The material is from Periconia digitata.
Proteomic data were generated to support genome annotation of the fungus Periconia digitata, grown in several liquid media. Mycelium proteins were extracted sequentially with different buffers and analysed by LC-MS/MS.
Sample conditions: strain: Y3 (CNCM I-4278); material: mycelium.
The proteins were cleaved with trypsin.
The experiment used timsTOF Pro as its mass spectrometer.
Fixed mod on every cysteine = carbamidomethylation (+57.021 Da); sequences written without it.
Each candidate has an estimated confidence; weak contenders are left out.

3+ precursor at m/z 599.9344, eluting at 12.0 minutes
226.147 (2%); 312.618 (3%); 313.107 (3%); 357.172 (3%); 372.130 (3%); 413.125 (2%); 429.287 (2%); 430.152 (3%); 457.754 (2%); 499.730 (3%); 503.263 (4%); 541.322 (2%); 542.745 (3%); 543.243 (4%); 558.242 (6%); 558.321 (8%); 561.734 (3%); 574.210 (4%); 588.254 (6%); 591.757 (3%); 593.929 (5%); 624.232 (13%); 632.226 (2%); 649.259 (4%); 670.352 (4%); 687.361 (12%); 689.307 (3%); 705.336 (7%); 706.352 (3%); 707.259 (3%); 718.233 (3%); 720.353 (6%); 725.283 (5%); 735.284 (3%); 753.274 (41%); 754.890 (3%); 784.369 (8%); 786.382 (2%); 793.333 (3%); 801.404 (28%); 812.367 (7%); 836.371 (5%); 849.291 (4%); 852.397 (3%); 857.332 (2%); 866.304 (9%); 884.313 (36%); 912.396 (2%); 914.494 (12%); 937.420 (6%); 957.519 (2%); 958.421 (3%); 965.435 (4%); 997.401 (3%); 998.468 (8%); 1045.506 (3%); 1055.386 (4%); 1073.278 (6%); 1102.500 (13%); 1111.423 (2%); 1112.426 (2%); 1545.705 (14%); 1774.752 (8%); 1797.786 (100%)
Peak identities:
312.62  b6++
357.17  internal LNE
430.15  internal NEEG
457.75  y8++
558.32  y5
593.93  parent-H2O+++
624.23  b6
687.36  y6
725.28  a7
753.27  b7
784.37  y7-NH3
801.40  y7
866.30  b8-H2O
884.31  b8
914.49  y8
997.40  b9
1545.71  y14
1797.79  parent
Best match: DHGNAEEMLNEEGKPK [99%]
Mods: none
Formula: C73H116N22O29S
Error: -10.3 ppm
Intensity explained: 63%
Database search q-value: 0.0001
Neutral mass: 1796.781 Da
Termini: one end was not made by the enzyme
Order taken from the database: D1-H2, G3-E6, E12-K16